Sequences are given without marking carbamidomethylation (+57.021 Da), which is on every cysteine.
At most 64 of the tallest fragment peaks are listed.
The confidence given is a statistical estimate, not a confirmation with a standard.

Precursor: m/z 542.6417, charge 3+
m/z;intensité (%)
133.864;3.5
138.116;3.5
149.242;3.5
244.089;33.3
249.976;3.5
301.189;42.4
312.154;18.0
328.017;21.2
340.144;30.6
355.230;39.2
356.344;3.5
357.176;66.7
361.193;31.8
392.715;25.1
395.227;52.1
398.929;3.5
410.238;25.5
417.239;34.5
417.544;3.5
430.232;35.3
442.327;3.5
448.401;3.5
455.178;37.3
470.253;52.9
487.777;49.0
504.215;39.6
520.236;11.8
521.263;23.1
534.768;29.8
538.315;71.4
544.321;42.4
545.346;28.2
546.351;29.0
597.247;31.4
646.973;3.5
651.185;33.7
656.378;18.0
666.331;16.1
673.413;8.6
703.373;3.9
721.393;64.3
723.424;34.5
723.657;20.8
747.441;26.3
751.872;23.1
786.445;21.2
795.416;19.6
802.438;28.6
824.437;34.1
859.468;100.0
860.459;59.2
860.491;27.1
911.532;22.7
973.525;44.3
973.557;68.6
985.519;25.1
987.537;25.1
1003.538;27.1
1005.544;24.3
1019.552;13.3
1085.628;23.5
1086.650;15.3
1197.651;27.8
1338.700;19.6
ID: AILDQLLGEQKLER (90%)
Modified residues: none; Calculated mass: 1624.9148 Da; Explained intensity: 28%; Backbone bonds with an ion: 6 of 13; Residues whose order the peaks leave open: A1-I2, L3-Q5, E9-Q10, L12-R14
Ions assigned:
ion	m/z
internal-QLL	355.230
internal-LDQ	357.176
y6-H2O++	392.715
b4-H2O+	395.227
y3+	417.239
y7++	430.232
y4+	545.346
y5-NH3+	656.378
y12++	721.393
y6+	802.438
y7+	859.468
y9+	1085.628

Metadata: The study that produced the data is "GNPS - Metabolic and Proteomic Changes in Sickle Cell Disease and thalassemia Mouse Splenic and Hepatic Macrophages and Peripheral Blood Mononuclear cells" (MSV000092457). Species sampled: Mus musculus. The sample: material: spleen macrophages; health: beta-thalassemia; genotype: Hbbth3/+ (heterozygous beta1/beta2 globin deletion). enzyme=trypsin. Instrument | timsTOF Pro 2.